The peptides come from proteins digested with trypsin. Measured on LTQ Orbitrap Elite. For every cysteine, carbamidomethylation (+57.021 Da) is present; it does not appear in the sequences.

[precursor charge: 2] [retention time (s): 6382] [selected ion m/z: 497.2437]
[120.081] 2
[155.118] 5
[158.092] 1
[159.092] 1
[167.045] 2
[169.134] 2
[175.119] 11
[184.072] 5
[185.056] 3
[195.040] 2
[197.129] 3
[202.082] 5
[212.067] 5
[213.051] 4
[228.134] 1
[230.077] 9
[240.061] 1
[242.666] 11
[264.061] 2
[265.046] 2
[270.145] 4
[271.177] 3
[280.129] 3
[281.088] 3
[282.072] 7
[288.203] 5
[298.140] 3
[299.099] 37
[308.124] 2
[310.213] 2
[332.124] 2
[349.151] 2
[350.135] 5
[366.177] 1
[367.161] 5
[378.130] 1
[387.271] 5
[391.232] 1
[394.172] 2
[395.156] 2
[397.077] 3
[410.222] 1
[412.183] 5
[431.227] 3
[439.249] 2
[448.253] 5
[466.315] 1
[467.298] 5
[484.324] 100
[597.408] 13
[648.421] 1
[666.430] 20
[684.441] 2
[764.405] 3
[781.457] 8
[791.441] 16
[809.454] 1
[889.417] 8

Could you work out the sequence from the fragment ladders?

For the precursor at m/z 497.2437 in charge state 2+, the neutral mass is 992.473 Da.

y ladder (C-terminus first), start = water + proton (19.018):
y1 175.119: +156.101 = R
y2 288.203: +113.084 = L/I
y3 387.271: +99.068 = V
y4 484.324: +97.053 = P
y5 597.408: +113.084 = L/I
y6 764.405: +166.997 = S(+79.97)
What remains between the final y ion and the whole peptide (MH+)? 229.08 = possibly D + N (order not shown)

From a start of one proton (1.007), the b ions read from the N-terminal end:
b2 230.077: +229.070 = possibly D + N (order not shown)
b3 397.077: +167.000 = S(+79.97)

Together the steps give <gap 229.070>S(ph)LPVLR, with each open stretch written as its mass. L stands for leucine or isoleucine, which have the same mass.

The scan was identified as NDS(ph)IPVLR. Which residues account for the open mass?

The gap of 229.070 is ND, calculated 229.070.
Total: 992.469 Da calculated, 992.473 Da from the precursor.

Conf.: 99%
Marked peaks:
  175.119 y1
  288.203 y2
  387.271 y3
  484.324 y4
  242.666 y4++
  597.408 y5
  764.405 y6
  230.077 b2
  397.077 b3
  158.092 y1-NH3
  271.177 y2-NH3
  466.315 y4-H2O
  467.298 y4-NH3
  666.430 y6-H3PO4
  781.457 y7-H3PO4
  391.232 y7-H3PO4++
  212.067 b2-H2O
  213.051 b2-NH3
  299.099 b3-H3PO4
  412.183 b4-H3PO4
  202.082 a2
  448.253 precursor-H3PO4++
  169.134 internal PV-CO
  197.129 internal PV
  281.088 internal S(ph)I
  310.213 internal IPV